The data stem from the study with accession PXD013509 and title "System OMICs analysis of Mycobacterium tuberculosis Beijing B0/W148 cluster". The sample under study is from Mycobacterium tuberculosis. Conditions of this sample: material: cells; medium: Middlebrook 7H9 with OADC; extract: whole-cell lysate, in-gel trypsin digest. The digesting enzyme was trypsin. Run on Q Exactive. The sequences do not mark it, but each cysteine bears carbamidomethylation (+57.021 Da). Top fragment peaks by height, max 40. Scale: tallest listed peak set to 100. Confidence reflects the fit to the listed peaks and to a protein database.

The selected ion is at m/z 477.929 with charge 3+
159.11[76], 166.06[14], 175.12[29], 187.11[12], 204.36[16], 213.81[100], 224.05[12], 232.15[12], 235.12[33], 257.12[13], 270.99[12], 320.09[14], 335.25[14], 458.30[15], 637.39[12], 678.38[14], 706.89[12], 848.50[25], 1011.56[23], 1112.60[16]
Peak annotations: [(175.12, "y1"), (458.30, "y4"), (678.38, "y6"), (848.50, "y8"), (1011.56, "y9"), (187.11, "b2"), (159.11, "a2"), (235.12, "internal-PH")]
Peptide candidates: {"SVPHYGIGYGLLR": 0.99}
Matched intensity: 48%
Cleavages seen: 6 of 12
Protein match: Phenolphthiocerol/phthiocerol polyketide synthase subunit E (ppsE, P9WQE1)
Species: Mycobacterium tuberculosis
Precursor neutral mass: 1430.765 Da
Order not fixed by the main ion series: S1-V2, P3-H4, G6-I7, G8-Y9, G10-L12